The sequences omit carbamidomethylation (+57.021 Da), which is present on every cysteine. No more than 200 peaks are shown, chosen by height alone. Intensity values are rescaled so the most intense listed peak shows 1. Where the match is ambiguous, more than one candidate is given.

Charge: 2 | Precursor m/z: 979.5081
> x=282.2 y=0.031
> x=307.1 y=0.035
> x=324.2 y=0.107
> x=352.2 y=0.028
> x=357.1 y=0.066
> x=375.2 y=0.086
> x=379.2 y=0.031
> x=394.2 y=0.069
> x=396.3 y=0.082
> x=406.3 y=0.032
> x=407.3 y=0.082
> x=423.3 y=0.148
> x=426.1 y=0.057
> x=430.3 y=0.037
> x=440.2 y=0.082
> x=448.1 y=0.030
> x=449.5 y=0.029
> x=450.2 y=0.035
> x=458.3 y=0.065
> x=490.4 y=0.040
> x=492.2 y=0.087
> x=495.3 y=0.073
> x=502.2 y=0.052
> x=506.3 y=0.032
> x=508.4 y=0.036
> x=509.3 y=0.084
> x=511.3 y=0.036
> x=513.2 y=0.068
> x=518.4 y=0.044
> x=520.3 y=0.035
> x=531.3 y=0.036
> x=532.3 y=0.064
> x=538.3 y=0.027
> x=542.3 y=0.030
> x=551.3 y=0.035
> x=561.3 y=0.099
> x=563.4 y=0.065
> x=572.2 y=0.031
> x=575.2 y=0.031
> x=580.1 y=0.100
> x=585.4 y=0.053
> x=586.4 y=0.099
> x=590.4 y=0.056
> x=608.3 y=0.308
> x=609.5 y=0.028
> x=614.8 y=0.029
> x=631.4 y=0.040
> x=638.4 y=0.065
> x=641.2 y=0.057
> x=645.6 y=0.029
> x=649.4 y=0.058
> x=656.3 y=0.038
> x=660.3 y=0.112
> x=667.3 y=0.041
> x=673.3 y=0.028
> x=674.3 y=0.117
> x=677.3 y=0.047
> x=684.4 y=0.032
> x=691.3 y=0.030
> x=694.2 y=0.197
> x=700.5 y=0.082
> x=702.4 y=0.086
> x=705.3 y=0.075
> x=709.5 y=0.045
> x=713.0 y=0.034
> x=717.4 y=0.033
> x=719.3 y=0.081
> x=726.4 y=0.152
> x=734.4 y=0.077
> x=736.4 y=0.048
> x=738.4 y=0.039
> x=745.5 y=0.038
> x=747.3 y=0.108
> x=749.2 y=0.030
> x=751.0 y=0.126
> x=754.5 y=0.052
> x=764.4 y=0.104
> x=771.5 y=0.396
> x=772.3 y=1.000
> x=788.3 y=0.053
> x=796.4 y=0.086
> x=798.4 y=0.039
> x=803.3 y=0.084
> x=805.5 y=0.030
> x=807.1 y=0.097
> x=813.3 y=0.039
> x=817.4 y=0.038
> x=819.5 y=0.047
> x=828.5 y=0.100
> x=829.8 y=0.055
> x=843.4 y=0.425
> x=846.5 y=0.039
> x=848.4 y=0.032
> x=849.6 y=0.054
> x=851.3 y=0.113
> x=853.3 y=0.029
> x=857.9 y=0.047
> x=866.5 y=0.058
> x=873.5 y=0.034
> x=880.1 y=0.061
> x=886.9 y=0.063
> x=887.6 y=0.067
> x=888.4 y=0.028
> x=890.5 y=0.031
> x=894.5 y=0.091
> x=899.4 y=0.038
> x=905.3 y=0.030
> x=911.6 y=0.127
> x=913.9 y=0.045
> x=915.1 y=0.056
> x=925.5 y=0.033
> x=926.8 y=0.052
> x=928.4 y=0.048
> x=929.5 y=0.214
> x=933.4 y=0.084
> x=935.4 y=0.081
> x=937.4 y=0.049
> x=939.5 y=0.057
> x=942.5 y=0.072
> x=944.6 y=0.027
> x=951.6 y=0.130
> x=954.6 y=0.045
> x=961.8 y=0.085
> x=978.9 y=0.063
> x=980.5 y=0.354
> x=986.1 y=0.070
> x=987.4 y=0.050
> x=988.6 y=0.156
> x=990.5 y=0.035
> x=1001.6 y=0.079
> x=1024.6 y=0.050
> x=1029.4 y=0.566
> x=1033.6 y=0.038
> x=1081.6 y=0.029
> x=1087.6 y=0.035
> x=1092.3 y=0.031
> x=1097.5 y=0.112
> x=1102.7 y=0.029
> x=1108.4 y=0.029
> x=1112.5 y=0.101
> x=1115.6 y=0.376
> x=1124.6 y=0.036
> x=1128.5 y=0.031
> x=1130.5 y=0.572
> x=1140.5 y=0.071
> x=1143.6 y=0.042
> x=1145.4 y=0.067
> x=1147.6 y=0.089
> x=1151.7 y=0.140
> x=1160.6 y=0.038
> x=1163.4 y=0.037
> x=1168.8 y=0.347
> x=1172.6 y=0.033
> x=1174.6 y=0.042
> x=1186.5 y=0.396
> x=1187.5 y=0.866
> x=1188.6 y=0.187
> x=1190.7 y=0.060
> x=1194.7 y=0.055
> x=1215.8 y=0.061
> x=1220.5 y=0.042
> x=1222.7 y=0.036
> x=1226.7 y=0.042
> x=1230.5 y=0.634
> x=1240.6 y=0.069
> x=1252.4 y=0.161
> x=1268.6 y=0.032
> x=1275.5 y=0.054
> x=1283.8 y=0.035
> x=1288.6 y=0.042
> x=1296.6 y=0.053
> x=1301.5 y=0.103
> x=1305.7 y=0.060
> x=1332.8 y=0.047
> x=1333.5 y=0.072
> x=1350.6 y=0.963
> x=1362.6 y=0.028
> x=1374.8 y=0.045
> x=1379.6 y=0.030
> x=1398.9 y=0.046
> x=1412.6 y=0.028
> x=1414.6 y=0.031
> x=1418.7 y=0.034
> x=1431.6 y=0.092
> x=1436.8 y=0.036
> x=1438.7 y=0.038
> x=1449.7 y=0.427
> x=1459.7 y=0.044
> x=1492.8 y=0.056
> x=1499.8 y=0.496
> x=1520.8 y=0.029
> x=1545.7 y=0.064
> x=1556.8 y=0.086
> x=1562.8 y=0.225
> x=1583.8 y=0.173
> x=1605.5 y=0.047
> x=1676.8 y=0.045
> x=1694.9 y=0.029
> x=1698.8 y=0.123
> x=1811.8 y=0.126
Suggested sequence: GQPLLVYGTGEAPNWDLK
Reliability: very high
Modifications: none | Formula: C90H136N22O27 | Theoretical neutral mass: 1956.9945 Da | Error: +3.6 ppm | Matched intensity: 43% | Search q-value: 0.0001
Annotation: y_3+ 375.2, b_4-NH3+ 379.2, b_4+ 396.3, b_5-NH3+ 492.2, b_5+ 509.3, y_4+ 561.3, b_6-H2O+ 590.4, b_6+ 608.3, b_7+ 771.5, y_6+ 772.3, b_8+ 828.5, y_7+ 843.4, b_9+ 929.5, y_9+ 1029.4, b_11-H2O+ 1097.5, y_10-H2O+ 1112.5, b_11+ 1115.6, y_10+ 1130.5, b_12+ 1186.5, y_11+ 1187.5, y_11+ M+1 1188.6, y_12+ 1350.6, y_13-H2O+ 1431.6, y_13+ 1449.7, y_14-NH3+ 1545.7, y_14+ 1562.8, b_15+ 1583.8, b_16+ 1698.8, b_17+ 1811.8

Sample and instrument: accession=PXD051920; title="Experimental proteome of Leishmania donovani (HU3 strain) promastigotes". Derived from Leishmania donovani. Experimental condition: strain: HU3; material: promastigote cells; time: mid-logarithmic growth phase; medium: RPMI with 10% fetal bovine serum and hemin. Digestion of the proteins employed trypsin. The instrument was LTQ Orbitrap Velos. Low-resolution MS/MS; allow 0.5 m/z on fragment masses.